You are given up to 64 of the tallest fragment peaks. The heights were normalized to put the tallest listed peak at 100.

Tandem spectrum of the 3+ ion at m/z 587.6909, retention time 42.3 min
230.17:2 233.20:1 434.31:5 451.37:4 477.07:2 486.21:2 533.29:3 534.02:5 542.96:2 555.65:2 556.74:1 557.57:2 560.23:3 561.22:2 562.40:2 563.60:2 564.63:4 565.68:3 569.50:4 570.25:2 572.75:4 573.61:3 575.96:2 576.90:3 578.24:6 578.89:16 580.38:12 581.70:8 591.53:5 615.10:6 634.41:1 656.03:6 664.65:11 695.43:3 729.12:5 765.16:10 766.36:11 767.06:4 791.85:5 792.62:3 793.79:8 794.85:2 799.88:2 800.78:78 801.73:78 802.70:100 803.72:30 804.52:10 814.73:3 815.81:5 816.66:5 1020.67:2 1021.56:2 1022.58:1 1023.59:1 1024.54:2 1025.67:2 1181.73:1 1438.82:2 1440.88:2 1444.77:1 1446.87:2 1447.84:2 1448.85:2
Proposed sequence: [+304.2071]-EVTK[+304.2071]DEK[+304.2071], 0.90
Formula: C59[13C]21H136N12[15N]6O24; Theoretical neutral mass: 1760.0502 Da; Matched intensity: 12%; Bonds covered: 6 of 6; Protein's organism: Drosophila melanogaster; Observed mass: 1760.051 Da; Order taken from the database: none
Annotation: 580.38 is y(2); 664.65 is y(6)++; 581.70 is parent-H2O+++; 615.10 is y(5)++; 591.53 is b(5)++; 534.02 is b(4)++; 451.37 is y(1); 564.63 is y(4)++; 695.43 is y(3); 533.29 is b(2); 562.40 is y(2)-H2O; 1181.73 is b(5)

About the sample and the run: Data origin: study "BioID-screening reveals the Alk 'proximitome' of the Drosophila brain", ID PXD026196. The sample is from Drosophila melanogaster. Recorded for this sample: material: larval brain; extract: streptavidin pull-down of biotinylated proteins. Enzyme used for proteolysis: trypsin. The instrument was Orbitrap Fusion Lumos, and the fragmentation method was CID. Fragment tolerance: 0.5 m/z.